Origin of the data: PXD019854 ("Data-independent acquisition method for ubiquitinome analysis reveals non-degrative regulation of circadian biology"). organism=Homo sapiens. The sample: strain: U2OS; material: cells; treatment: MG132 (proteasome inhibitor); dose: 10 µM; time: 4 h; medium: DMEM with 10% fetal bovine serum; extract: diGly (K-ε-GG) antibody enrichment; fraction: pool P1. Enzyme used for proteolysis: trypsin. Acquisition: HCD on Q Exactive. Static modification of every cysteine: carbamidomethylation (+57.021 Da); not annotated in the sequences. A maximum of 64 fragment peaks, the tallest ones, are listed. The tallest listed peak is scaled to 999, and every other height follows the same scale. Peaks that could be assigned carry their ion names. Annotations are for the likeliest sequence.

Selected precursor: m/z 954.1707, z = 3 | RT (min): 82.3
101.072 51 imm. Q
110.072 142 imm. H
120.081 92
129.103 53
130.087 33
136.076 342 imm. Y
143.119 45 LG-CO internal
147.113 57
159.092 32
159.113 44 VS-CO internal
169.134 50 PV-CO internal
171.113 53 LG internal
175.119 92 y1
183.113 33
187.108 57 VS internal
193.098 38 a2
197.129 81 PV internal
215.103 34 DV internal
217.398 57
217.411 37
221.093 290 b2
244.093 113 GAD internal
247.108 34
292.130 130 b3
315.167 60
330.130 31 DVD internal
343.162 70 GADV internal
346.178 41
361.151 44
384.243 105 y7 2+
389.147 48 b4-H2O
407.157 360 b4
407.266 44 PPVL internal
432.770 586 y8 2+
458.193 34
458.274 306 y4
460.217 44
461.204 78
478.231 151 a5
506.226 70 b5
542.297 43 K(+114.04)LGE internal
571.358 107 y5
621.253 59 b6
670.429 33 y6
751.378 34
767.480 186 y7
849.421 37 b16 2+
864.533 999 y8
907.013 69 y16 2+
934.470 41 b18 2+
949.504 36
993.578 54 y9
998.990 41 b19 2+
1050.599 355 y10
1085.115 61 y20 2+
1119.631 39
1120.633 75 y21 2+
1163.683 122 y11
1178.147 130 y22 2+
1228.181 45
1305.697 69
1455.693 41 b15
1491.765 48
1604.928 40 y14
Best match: YGADVDAGSIVHAAQK(+114.04)LGEPPVLPVSR, very strong, 99%
Modified residues: a diglycine remnant of ubiquitin on K16
Cleavages seen: 18 of 26
Neutral mass: 2859.490 Da
Residues whose order the peaks leave open: Y1-G2, G8-V11, H12-A13, A14-Q15, P24-S26